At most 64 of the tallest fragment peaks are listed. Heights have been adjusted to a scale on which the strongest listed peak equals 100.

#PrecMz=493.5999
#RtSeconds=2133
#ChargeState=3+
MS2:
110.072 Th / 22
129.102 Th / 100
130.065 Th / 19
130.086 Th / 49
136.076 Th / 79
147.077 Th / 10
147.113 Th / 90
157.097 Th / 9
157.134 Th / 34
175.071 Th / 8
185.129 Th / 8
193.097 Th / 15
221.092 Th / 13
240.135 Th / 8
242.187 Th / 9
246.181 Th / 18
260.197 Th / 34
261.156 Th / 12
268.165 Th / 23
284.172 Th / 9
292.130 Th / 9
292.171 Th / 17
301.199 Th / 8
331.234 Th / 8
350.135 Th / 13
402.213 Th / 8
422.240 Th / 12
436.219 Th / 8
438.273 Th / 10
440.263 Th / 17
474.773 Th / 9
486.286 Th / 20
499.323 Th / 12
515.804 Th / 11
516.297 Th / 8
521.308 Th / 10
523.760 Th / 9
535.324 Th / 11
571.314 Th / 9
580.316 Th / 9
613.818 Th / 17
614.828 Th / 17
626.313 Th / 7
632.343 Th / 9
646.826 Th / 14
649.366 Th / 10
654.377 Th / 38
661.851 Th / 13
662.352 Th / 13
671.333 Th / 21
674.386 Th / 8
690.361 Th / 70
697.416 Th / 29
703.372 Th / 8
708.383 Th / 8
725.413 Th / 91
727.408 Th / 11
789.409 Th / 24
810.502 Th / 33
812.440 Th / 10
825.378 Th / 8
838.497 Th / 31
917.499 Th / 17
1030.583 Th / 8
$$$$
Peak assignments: 147.113: y1, 674.386: y5, 789.409: y6, 917.499: y7, 1030.583: y8, 515.804: y8²⁺, 580.316: y9²⁺, 661.851: y10²⁺, 690.361: y11²⁺, 157.097: b2, 130.086: y1-NH3, 571.314: y9-H2O²⁺, 129.102: a2, 292.171: a3, 350.135: internal GYE, 136.076: imm(Y), 662.352: y10²⁺ 13C
Peptide: VGYELKDEIERK
Estimated confidence: firm
Chemical formula: C65H107N17O22 | Theoretical neutral mass: 1477.7777 Da | Mass error: +0.1 ppm | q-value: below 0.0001 | Order not shown by the fragments: E8-R11

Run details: Taxon: Mus musculus. Sample conditions: strain: NRAS-mutated mouse melanoma cells; material: cultured melanoma cells; medium: HAM F-12 with 10% fetal bovine serum; extract: anti-ARAF immunoprecipitation, on-bead tryptic digest. The digesting enzyme was trypsin. Mass spectrometer: Q Exactive HF-X. Fragmentation method: HCD.